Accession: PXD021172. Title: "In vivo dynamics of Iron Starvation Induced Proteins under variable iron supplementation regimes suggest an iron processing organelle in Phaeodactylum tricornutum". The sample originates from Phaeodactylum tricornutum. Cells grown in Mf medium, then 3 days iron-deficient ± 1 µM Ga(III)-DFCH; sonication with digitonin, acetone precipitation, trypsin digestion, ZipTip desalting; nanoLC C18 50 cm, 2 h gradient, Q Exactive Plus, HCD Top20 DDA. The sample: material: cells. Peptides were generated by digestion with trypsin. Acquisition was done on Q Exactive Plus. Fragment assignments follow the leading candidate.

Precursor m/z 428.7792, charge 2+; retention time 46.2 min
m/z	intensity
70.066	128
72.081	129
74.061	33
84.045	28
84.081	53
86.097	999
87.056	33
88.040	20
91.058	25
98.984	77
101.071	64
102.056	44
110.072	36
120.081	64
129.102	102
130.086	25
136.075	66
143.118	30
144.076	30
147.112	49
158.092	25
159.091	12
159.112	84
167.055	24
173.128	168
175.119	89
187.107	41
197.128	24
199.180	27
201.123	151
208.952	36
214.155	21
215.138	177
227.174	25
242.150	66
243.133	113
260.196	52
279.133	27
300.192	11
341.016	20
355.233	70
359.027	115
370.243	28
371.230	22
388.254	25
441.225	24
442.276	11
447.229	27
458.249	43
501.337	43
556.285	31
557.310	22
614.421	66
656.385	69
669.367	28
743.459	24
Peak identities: {"84.045": "imm E-H2O", "84.081": "imm K-NH3", "86.097": "imm L/I", "101.071": "imm Q", "102.056": "imm E", "129.102": "y1-H2O", "130.086": "y1-NH3", "147.112": "y1", "199.180": "int IL-CO", "214.155": "int LQ-CO", "215.138": "a2", "227.174": "int IL", "242.150": "int LQ", "243.133": "b2", "260.196": "y2", "355.233": "int ILQ", "370.243": "y3-H2O", "371.230": "y3-NH3", "388.254": "y3", "501.337": "y4", "614.421": "y5", "743.459": "y6"}
Likeliest peptide: LEILQIK 0.98
Monoisotopic mass: 855.5430 Da
Precursor error: +1.0 ppm
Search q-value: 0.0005
Neutral mass: 855.544 Da
Order not fixed by the main ion series: none